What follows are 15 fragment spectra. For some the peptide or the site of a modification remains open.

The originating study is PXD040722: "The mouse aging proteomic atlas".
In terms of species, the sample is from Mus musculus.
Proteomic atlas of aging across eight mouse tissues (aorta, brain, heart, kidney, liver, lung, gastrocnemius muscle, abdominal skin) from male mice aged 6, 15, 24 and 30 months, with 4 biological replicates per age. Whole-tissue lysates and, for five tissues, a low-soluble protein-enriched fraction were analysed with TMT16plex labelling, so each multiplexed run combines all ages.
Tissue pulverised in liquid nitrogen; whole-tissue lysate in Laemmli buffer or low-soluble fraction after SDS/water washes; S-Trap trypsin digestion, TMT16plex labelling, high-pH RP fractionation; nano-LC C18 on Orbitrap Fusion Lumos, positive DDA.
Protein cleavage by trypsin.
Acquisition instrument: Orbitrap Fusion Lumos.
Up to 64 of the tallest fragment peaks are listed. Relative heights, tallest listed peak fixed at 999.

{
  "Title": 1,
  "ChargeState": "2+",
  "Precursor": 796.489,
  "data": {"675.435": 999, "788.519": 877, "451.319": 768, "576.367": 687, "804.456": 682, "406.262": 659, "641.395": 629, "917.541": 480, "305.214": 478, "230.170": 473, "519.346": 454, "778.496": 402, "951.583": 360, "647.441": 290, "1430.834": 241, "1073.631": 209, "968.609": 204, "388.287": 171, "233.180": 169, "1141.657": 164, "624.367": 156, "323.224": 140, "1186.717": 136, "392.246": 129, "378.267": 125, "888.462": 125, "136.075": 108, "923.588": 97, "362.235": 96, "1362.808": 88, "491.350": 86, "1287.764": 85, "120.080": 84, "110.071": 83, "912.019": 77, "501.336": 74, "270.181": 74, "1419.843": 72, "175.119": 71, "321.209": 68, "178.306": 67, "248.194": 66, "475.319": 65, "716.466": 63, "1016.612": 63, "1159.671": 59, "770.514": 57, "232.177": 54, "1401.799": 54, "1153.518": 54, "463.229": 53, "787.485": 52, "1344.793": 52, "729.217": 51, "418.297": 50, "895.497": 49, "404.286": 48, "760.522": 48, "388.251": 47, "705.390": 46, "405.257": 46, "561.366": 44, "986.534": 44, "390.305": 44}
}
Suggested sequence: (tmtpro)-TLGVLYW(kyn)K(tmtpro), fairly high
PTMs: a TMTpro tag on the N-terminus, oxidation to kynurenine on W7 and a TMTpro tag on K8 | Formula: C64[13C]14H124N12[15N]4O18 | Taxon: Mus musculus | Neutral mass: 1590.963 Da
Fragment ions: imm(Y) 136.075 | internal LGV 270.181 | whole tag 305.214 | a1 378.267 | b1 406.262 | y1 451.319 | a2 491.350 | b2-H2O 501.336 | b2 519.346 | b3 576.367 | y2-NH3 624.367 | y2 641.395 | a4 647.441 | b4 675.435 | a5 760.522 | b5-H2O 770.514 | precursor-H2O++ 787.485 | b5 788.519 | y3 804.456 | y4 917.541 | a6 923.588 | b6 951.583 | y5 1016.612 | y6 1073.631 | b7 1141.657 | y7 1186.717

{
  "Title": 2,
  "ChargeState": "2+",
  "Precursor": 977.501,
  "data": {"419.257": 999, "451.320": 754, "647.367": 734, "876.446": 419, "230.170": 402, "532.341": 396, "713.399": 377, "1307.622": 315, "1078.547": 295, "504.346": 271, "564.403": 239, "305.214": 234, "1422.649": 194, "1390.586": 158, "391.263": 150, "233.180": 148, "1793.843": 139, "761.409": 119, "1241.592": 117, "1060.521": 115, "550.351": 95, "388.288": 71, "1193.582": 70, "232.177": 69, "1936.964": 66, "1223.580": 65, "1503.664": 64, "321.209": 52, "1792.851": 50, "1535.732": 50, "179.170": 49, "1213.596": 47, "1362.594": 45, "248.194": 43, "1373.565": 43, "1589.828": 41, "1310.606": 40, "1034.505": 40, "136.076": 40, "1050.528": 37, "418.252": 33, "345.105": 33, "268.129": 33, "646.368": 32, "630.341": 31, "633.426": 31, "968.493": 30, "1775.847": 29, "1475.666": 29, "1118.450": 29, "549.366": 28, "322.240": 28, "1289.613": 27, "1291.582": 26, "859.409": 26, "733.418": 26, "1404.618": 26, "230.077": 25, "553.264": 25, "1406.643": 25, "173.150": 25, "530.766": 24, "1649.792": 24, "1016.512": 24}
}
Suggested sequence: [+304.2071]-NIN[+0.9840]NDTTYC[+45.9877]IK[+304.2071], fairly high
Taxon: Mus musculus | Neutral mass: 1952.987 Da
Fragment ions: imm(Y) 136.076 | internal N[+0.9840]N 230.077 | whole tag 305.214 | internal N[+0.9840]ND 345.105 | a1 391.263 | b1 419.257 | y1 451.320 | a2 504.346 | b2 532.341 | y2 564.403 | b3-NH3 630.341 | b3 647.367 | y3 713.399 | a4 733.418 | b4 761.409 | b5-NH3 859.409 | b5 876.446 | precursor-H2O++ 968.493 | b7-H2O 1060.521 | y7 1193.582 | a8 1213.596 | b8-H2O 1223.580 | b8 1241.592 | y8-H2O 1289.613 | y8 1307.622 | a9 1362.594 | b9-NH3 1373.565 | b9 1390.586 | y9 1422.649 | b10 1503.664 | y10 1535.732

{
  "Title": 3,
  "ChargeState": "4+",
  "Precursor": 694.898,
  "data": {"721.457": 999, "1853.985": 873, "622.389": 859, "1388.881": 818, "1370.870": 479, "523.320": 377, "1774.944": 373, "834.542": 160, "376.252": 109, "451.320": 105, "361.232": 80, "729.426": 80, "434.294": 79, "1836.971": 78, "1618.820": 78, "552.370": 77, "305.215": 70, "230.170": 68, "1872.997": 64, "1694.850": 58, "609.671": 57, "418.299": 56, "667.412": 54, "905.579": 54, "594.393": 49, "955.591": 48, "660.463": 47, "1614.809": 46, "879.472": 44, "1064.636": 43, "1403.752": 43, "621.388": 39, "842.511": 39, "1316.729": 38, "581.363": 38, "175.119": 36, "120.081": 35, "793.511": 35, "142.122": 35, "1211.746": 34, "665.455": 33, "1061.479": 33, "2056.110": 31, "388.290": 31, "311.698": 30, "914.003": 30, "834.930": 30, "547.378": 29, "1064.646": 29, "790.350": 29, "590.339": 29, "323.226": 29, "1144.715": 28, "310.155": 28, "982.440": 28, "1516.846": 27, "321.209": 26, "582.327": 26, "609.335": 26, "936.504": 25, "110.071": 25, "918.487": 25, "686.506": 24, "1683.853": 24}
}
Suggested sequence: (tmtpro)-AFVVLAPE(-h2o)FLSHDRDQLTK(tmtpro), fairly high
PTMs: a TMTpro tag on the N-terminus, dehydration on E8 and a TMTpro tag on K19 | Formula: C116[13C]14H204N28[15N]4O34 | Taxon: Mus musculus | Neutral mass: 2775.563 Da
Fragment ions: imm(H) 110.071 | imm(F) 120.081 | whole tag 305.215 | b1 376.252 | y1-NH3 434.294 | y1 451.320 | b2 523.320 | y2 552.370 | y7++ 590.339 | a3 594.393 | b3 622.389 | y3 665.455 | b4 721.457 | y4 793.511 | b5 834.542 | b6 905.579 | y13++ 936.504 | y6 1064.636 | y8 1316.729 | y9 1403.752 | y10 1516.846 | y12 1774.944 | y13-H2O 1853.985 | y15 2056.110

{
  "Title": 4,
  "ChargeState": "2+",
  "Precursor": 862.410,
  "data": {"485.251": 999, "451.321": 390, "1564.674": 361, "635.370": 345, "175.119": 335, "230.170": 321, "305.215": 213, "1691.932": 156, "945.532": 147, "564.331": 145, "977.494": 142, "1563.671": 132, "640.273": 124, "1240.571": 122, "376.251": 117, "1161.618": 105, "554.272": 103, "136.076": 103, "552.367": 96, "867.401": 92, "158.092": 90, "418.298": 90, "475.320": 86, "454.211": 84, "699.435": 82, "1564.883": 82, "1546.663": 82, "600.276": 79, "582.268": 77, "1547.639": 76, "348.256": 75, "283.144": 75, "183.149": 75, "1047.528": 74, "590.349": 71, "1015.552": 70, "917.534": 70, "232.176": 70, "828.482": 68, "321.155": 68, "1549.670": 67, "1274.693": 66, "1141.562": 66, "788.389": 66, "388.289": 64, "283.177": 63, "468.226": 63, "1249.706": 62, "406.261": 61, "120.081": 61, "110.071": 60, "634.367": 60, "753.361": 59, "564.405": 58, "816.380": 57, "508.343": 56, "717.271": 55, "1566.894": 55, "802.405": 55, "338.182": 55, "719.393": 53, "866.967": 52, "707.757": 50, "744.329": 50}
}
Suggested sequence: [+304.2071]-C[+45.9877]EGINISGN[+0.9840]FYR, fairly high
Neutral mass: 1722.805 Da
Fragment ions: imm(F) 120.081 | imm(Y) 136.076 | y1-NH3 158.092 | y1 175.119 | whole tag 305.215 | y2-NH3 321.155 | y2 338.182 | b1 454.211 | y3-NH3 468.226 | y3 485.251 | y4-H2O 582.268 | y4 600.276 | b3 640.273 | y6 744.329 | b4 753.361 | b5 867.401 | y10 1141.562

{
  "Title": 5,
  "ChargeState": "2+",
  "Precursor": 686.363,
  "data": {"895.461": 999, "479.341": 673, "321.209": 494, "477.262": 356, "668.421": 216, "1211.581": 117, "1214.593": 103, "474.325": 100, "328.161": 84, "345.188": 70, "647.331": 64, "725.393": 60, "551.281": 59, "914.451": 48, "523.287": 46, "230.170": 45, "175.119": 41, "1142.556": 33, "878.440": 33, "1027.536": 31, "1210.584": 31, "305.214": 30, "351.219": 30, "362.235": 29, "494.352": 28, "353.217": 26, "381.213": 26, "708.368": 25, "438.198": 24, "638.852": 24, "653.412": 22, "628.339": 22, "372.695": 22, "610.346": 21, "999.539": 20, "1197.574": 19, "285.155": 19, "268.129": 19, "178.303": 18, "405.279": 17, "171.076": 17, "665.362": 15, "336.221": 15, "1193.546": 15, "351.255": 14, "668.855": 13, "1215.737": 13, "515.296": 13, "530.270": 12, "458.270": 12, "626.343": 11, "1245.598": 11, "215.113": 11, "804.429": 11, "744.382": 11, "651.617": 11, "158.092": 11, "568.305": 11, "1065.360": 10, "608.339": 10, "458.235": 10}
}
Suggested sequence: (tmtpro)-GDP(ox)GPP(ox)GIP(ox)GR, medium
Neutral mass: 1370.711 Da
Fragment ions: y1-NH3 158.092 | internal P(ox)G 171.076 | y1 175.119 | y2-NH3 215.113 | internal P(ox)GP 268.129 | whole tag 305.214 | y3-NH3 328.161 | y3 345.188 | b1 362.235 | internal PP(ox)GI 381.213 | internal P(ox)GPP(ox)G 438.198 | y4 458.270 | b2 477.262 | y5 515.296 | internal P(ox)GPP(ox)GI 551.281 | y6 628.339 | b4 647.331 | y7-NH3 708.368 | y7 725.393 | b5 744.382 | y9-NH3 878.440 | y9 895.461 | b7 914.451 | a8 999.539 | b8 1027.536

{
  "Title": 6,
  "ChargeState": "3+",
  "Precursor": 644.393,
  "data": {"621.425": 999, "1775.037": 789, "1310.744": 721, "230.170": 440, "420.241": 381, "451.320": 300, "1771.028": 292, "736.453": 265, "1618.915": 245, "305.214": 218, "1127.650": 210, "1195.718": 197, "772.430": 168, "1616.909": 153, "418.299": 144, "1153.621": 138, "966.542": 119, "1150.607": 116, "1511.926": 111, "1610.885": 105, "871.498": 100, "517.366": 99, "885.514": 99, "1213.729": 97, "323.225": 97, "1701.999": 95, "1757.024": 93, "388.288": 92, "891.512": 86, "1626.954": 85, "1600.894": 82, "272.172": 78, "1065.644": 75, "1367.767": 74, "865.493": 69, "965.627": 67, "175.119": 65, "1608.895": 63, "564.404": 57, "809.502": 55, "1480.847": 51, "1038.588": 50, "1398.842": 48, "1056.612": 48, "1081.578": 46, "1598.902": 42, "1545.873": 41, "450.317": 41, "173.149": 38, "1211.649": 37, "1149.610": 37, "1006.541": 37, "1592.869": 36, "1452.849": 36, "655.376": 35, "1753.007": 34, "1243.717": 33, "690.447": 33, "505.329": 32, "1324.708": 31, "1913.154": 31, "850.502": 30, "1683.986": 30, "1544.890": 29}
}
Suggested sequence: (tmtpro)-DIK(tmtpro)TEN(deam)GLK(tmtpro), high
PTMs: a TMTpro tag on the N-terminus, a TMTpro tag on K3, deamidation on N6 and a TMTpro tag on K9 | Formula: C67[13C]21H150N14[15N]6O26 | Neutral mass: 1930.157 Da
Fragment ions: whole tag 305.214 | b1 420.241 | y1 451.320 | a2 505.329 | y2 564.404 | y3 621.425 | y4 736.453 | y5 865.493 | b3 965.627 | y6 966.542 | b5 1195.718 | b6 1310.744 | b7 1367.767 | y7 1398.842 | a8 1452.849 | b8 1480.847 | y8 1511.926

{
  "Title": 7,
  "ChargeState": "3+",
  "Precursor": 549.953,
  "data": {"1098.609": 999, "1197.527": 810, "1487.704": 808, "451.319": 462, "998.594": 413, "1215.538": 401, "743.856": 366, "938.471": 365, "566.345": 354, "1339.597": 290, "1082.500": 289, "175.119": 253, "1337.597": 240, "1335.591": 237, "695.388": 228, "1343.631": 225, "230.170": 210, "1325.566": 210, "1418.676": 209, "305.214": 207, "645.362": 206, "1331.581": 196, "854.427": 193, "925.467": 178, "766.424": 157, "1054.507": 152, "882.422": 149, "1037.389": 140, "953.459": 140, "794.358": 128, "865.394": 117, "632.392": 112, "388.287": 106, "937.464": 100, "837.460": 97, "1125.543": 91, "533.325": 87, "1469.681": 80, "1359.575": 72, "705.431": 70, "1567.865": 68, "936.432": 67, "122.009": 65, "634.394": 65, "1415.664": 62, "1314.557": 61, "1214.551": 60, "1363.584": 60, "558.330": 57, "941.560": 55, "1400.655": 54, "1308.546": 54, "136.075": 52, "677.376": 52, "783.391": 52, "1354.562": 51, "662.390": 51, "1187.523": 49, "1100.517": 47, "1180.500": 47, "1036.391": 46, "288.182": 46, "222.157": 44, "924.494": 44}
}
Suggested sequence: [+304.2071]-RNSC[+45.9877]AAEDK[+304.2071], fairly high
Taxon: Mus musculus | Neutral mass: 1646.837 Da
Fragment ions: b2++ 288.182 | whole tag 305.214 | y1 451.319 | b2-NH3 558.330 | y2 566.345 | a3 634.394 | b3-NH3 645.362 | b3 662.390 | y3-H2O 677.376 | y3 695.388 | y4 766.424 | b4-NH3 794.358 | y5 837.460 | a5 854.427 | b5-NH3 865.394 | b5 882.422 | a6 925.467 | b6-NH3 936.432 | b6 953.459 | a7 1054.507 | b7 1082.500 | b8-NH3 1180.500 | y8 1187.523 | b8 1197.527

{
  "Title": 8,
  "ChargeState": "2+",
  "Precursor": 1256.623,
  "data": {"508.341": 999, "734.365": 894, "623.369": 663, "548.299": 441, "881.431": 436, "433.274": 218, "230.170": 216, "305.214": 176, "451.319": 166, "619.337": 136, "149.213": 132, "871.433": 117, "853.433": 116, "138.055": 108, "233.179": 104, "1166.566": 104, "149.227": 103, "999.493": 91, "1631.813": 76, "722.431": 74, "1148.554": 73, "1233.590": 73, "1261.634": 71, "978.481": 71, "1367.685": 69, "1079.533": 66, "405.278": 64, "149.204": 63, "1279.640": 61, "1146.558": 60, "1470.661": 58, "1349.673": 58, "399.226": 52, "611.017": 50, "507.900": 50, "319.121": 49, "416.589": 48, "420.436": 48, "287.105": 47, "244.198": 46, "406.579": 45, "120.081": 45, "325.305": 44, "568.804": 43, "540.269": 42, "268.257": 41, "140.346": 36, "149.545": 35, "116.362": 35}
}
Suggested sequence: [+304.2071]-QDADFPTSLSFQC[+45.9877]VN[+0.9840]GK[+304.2071], fairly high
Taxon: Mus musculus | Neutral mass: 2511.231 Da
Fragment ions: imm(F) 120.081 | whole tag 305.214 | internal PTSL 399.226 | a1 405.278 | b1 433.274 | y1 451.319 | y2 508.341 | b2 548.299 | b3 619.337 | y3 623.369 | y4 722.431 | b4 734.365 | a5 853.433 | y5 871.433 | b5 881.431 | b6 978.481 | y6 999.493 | b7 1079.533 | y7 1146.558 | b8-H2O 1148.554 | b8 1166.566 | y8 1233.590 | b9-H2O 1261.634 | b9 1279.640 | y12 1631.813

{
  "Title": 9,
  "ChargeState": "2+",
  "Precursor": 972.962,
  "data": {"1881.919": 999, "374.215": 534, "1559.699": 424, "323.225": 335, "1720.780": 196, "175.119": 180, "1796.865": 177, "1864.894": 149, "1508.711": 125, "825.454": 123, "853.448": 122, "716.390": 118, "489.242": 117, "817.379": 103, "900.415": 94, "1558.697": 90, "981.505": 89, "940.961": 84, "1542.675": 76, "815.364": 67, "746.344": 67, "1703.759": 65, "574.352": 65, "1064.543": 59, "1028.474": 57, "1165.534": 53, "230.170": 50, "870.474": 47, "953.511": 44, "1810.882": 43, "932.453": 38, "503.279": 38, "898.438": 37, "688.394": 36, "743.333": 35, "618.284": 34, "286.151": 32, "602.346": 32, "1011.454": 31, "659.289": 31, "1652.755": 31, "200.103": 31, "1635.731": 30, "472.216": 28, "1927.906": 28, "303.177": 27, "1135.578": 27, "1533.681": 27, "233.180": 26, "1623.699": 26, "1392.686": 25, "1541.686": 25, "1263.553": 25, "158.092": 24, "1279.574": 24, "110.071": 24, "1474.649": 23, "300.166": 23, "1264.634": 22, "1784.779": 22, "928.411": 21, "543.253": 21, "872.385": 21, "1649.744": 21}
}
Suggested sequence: (tmtpro)-Q(-nh3)SVNHQM(ox)AQEDAQR, low; (tmtpro)-QSVN(-nh3)HQM(ox)AQEDAQR, very low
Positional isomers that this scan does not fully resolve.
Neutral mass: 1943.909 Da
Fragment ions (best match): imm(H) 110.071 | y1-NH3 158.092 | y1 175.119 | y2-NH3 286.151 | y2 303.177 | y3 374.215 | y4-NH3 472.216 | y4 489.242 | b2 503.279 | a3 574.352 | b3 602.346 | y5 618.284 | a4 688.394 | b4 716.390 | y6 746.344 | y7 817.379 | a5 825.454 | b5 853.448 | y8-CH4SO 900.415 | precursor-CH4SO++ 940.961 | a6 953.511 | b6 981.505 | y9-CH4SO 1028.474 | b7-CH4SO 1064.543 | b8-CH4SO 1135.578 | y10-CH4SO 1165.534 | y11-CH4SO 1279.574 | b10-CH4SO 1392.686

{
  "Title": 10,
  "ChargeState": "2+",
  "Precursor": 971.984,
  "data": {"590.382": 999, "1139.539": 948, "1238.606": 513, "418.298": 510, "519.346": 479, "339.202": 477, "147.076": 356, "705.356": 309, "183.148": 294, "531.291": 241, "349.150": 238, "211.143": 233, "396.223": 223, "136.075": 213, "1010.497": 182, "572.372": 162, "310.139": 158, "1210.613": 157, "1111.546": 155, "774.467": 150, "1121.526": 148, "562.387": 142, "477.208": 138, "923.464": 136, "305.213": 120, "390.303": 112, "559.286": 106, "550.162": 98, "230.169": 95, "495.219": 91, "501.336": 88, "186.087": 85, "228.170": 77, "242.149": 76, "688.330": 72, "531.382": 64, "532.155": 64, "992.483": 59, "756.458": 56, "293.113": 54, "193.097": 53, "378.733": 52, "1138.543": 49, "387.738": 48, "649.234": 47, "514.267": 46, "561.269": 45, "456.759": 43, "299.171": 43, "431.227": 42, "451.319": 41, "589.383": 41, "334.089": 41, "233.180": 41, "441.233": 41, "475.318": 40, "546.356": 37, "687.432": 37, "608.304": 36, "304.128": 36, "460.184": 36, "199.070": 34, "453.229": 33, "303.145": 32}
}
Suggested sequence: [+304.2071]-LTAPSC[+45.9877]SEVPLQGYQ, fairly high
Taxon: Mus musculus | Neutral mass: 1941.953 Da
Fragment ions: imm(Y) 136.075 | y1 147.076 | internal PL-CO 183.148 | internal QG 186.087 | internal PL 211.143 | internal LQ 242.149 | y2-NH3 293.113 | internal LQG 299.171 | whole tag 305.213 | y2 310.139 | internal PSC[+45.9877] 334.089 | internal PLQ 339.202 | y3-H2O 349.150 | a1 390.303 | internal PLQG 396.223 | b1 418.298 | y4-H2O 477.208 | y4 495.219 | b2-H2O 501.336 | b2 519.346 | internal PSC[+45.9877]SE 550.162 | internal PLQGY 559.286 | a3 562.387 | b3-H2O 572.372 | b3 590.382 | y5 608.304 | internal PSC[+45.9877]SEV 649.234 | b4 687.432 | y6-NH3 688.330 | y6 705.356 | b5-H2O 756.458 | b5 774.467 | b6 923.464 | b7-H2O 992.483 | b7 1010.497 | a8 1111.546 | b8-H2O 1121.526 | b8 1139.539 | a9 1210.613 | b9 1238.606

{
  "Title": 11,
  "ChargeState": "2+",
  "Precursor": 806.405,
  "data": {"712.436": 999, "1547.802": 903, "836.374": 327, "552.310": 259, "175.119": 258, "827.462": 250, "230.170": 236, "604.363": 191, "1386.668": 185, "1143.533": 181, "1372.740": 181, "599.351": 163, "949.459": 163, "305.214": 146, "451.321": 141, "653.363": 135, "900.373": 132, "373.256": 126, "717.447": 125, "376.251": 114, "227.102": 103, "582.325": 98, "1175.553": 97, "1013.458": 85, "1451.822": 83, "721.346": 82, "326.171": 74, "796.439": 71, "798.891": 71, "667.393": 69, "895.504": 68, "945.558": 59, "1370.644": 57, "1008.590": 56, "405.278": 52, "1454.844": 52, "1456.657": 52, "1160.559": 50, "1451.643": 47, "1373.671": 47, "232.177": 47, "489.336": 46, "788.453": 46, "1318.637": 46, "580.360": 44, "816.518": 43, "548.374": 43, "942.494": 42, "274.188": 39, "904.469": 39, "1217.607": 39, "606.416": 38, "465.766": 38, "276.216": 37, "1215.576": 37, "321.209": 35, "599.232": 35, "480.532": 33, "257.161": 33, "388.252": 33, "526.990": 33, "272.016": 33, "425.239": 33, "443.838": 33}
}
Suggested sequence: (tmtpro)-M(ox)W(diox)DDLPEVVR, fairly high
PTMs: a TMTpro tag on the N-terminus, oxidation on M1 and dioxidation on W2 | Formula: C64[13C]7H111N15[15N]2O23S | Taxon: Mus musculus | Neutral mass: 1610.795 Da
Fragment ions: y1 175.119 | y2-NH3 257.161 | y2 274.188 | whole tag 305.214 | internal DLP 326.171 | y3 373.256 | internal PEVV 425.239 | y5-NH3 582.325 | y5 599.351 | y6 712.436 | b3-CH4SO 721.346 | y7 827.462 | b4-CH4SO 836.374 | b4 900.373 | y8 942.494 | b5-CH4SO 949.459 | b5 1013.458 | y9-NH3 1143.533 | y9 1160.559 | b7-CH4SO 1175.553

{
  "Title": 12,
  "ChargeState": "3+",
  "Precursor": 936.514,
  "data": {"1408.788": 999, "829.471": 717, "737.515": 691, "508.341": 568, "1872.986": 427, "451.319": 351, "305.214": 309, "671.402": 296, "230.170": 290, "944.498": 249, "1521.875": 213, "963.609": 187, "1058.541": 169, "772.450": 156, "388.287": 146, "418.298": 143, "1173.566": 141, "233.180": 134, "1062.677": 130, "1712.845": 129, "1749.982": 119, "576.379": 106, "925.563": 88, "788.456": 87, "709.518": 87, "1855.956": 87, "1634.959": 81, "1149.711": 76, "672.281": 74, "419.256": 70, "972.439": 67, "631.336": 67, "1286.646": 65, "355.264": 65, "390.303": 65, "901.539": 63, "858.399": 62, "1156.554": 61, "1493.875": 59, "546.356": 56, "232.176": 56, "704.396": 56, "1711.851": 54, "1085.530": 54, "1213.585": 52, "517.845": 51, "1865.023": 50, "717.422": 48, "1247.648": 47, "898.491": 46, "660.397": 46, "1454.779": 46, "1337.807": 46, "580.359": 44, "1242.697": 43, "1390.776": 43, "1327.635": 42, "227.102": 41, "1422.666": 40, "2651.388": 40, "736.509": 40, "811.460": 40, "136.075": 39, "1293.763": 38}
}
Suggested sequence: (tmtpro)-K(tmtpro)PEVSGSDILDNN(deam)GTYGK(tmtpro), high
PTMs: a TMTpro tag on the N-terminus, a TMTpro tag on K1, deamidation on N13 and a TMTpro tag on K18 | Formula: C104[13C]21H202N24[15N]6O41 | Taxon: Mus musculus | Neutral mass: 2806.520 Da
Fragment ions: imm(Y) 136.075 | internal PE 227.102 | whole tag 305.214 | y1 451.319 | y2 508.341 | y3 671.402 | a1 709.518 | b1 737.515 | y4 772.450 | y5-H2O 811.460 | y5 829.471 | y6 944.498 | b3 963.609 | y7 1058.541 | b4 1062.677 | b5 1149.711 | y8 1173.566 | y9 1286.646 | b7 1293.763 | b8-H2O 1390.776 | b8 1408.788 | a9 1493.875 | b9 1521.875 | b10 1634.959 | b11 1749.982

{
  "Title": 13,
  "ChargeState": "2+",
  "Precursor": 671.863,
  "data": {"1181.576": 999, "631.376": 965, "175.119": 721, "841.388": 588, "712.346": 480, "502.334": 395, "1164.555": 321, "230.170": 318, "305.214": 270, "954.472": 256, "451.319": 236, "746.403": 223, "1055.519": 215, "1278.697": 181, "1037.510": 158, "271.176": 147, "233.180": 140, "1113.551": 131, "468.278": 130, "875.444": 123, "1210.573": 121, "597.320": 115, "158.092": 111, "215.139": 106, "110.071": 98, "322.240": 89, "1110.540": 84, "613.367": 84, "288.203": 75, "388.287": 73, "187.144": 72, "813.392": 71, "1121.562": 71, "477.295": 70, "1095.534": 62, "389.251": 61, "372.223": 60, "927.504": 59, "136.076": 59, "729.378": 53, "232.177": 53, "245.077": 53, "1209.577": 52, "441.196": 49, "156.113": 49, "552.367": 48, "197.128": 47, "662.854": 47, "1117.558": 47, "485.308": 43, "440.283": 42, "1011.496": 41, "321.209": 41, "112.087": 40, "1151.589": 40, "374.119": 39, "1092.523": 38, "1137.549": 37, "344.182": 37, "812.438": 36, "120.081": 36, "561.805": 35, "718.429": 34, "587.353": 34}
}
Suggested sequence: (tmtpro)-YEN(deam)ELTLR, high
PTMs: a TMTpro tag on the N-terminus and deamidation on N3 | Formula: C53[13C]7H96N12[15N]2O20 | Neutral mass: 1341.711 Da
Fragment ions: imm(R-NH3) 112.087 | imm(Y) 136.076 | y1-NH3 158.092 | y1 175.119 | internal LT-CO 187.144 | internal LT-H2O 197.128 | internal LT 215.139 | internal EN(deam) 245.077 | y2-NH3 271.176 | y2 288.203 | whole tag 305.214 | internal ELT 344.182 | y3-NH3 372.223 | internal EN(deam)E 374.119 | y3 389.251 | a1 440.283 | b1 468.278 | y4-NH3 485.308 | y4 502.334 | b2 597.320 | y5-H2O 613.367 | y5 631.376 | precursor-H2O++ 662.854 | b3 712.346 | y6-NH3 729.378 | y6 746.403 | a4 813.392 | b4 841.388 | y7 875.444 | b5 954.472 | b6-H2O 1037.510 | b6 1055.519

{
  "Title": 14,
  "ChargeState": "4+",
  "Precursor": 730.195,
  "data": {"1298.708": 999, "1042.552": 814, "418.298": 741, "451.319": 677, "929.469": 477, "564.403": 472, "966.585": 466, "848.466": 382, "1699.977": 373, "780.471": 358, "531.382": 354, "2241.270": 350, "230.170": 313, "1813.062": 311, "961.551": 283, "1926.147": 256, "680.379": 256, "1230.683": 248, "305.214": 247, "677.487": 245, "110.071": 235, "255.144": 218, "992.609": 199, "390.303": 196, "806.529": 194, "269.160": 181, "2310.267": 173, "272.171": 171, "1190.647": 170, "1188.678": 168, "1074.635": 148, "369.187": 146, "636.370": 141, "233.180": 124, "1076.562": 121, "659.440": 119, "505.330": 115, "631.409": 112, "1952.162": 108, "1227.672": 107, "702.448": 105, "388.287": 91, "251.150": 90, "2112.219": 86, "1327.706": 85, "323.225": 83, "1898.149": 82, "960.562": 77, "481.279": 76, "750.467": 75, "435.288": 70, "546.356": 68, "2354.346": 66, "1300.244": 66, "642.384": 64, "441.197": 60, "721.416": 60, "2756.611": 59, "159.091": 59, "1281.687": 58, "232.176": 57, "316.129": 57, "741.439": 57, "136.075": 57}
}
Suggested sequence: (tmtpro)-K(tmtpro)NN(deam)GK(tmtpro)EDLIWEILK(tmtpro), fairly high; (tmtpro)-K(tmtpro)N(deam)NGK(tmtpro)EDLIWEILK(tmtpro), very low
Positional isomers that this scan does not fully resolve.
PTMs: a TMTpro tag on the N-terminus, a TMTpro tag on K1, deamidation on N3, a TMTpro tag on K5 and a TMTpro tag on K14 | Formula: C109[13C]28H225N23[15N]8O36 | Taxon: Mus musculus | Neutral mass: 2916.751 Da
Fragment ions (best match): imm(W) 159.091 | whole tag 305.214 | y1 451.319 | y2 564.403 | y3 677.487 | y4 806.529 | b3 966.585 | y5 992.609 | b7 1699.977 | b8 1813.062 | a9 1898.149 | b9 1926.147 | y11 1952.162 | b10 2112.219 | b11 2241.270 | b12 2354.346

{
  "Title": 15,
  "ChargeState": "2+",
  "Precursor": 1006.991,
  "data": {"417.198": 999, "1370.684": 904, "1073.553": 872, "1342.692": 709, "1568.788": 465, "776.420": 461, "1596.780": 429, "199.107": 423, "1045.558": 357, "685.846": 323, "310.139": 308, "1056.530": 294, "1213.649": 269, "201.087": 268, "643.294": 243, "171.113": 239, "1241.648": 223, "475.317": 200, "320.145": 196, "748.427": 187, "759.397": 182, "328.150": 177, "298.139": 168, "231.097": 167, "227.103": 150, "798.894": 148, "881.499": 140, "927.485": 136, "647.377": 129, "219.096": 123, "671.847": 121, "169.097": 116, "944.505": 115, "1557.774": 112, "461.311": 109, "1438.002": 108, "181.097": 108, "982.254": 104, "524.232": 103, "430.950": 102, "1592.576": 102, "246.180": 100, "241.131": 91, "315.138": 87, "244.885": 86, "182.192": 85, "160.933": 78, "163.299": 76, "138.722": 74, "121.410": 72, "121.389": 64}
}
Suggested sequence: (tmtpro)-RGEEPAEPAEPEPTEA, high
PTMs: a TMTpro tag on the N-terminus | Formula: C79[13C]7H134N20[15N]2O33 | Taxon: Mus musculus | Neutral mass: 2011.967 Da | Cleavage: one end was not made by the enzyme
Fragment ions: internal PA 169.097 | internal PT-CO 171.113 | internal PT-H2O 181.097 | internal PT 199.107 | y2-H2O 201.087 | y2 219.096 | internal EP 227.103 | internal TE 231.097 | internal EPA 298.139 | internal EPT-H2O 310.139 | y3 320.145 | internal EPT 328.150 | y4 417.198 | b1 461.311 | internal PAEPE 524.232 | y6 643.294 | b3 647.377 | b10++ 685.846 | a4 748.427 | b4-NH3 759.397 | b4 776.420 | b12++ 798.894 | b6-NH3 927.485 | b6 944.505 | a7 1045.558 | b7-NH3 1056.530 | b7 1073.553 | a9 1213.649 | b9 1241.648 | a10 1342.692 | b10 1370.684 | a12 1568.788 | b12 1596.780